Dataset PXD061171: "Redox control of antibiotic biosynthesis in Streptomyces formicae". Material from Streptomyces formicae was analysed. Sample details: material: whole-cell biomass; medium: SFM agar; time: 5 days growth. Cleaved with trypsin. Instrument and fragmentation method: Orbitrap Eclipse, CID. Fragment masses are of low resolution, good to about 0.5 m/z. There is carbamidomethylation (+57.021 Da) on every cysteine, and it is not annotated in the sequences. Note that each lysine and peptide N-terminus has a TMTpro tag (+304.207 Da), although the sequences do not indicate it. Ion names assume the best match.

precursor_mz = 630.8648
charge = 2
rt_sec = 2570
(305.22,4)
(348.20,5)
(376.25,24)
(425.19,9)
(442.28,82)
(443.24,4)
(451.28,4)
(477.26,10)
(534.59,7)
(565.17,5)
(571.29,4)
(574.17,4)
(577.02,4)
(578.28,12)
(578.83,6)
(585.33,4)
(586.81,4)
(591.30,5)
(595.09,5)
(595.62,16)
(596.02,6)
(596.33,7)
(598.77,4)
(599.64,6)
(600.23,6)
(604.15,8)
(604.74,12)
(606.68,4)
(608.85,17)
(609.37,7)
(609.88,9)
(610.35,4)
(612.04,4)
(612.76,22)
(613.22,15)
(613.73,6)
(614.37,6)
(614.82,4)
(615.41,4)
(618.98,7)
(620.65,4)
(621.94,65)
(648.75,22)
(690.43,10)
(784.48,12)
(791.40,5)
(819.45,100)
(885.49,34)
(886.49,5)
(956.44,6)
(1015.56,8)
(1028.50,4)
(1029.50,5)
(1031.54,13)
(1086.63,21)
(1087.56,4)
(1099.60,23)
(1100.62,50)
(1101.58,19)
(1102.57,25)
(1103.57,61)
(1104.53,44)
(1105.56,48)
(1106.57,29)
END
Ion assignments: y4 442.28; y5 571.29; y8 784.48; y9 885.49; b1 376.25; b2 477.26; b4 591.30; b5 690.43; b6 819.45; b8 1015.56; b9 1086.63; y4-NH3 425.19; a1 348.20; precursor-H2O(2+) 621.94; y9 iso1 886.49; b9 iso1 1087.56
Match: ATGGVEPVAR [0.99]
Calculated monoisotopic mass: 1259.7158 Da; Share of listed intensity explained: 40%; Taxon: Streptomyces formicae; Measured neutral mass: 1259.715 Da; Residues the ladder does not order: P7-V8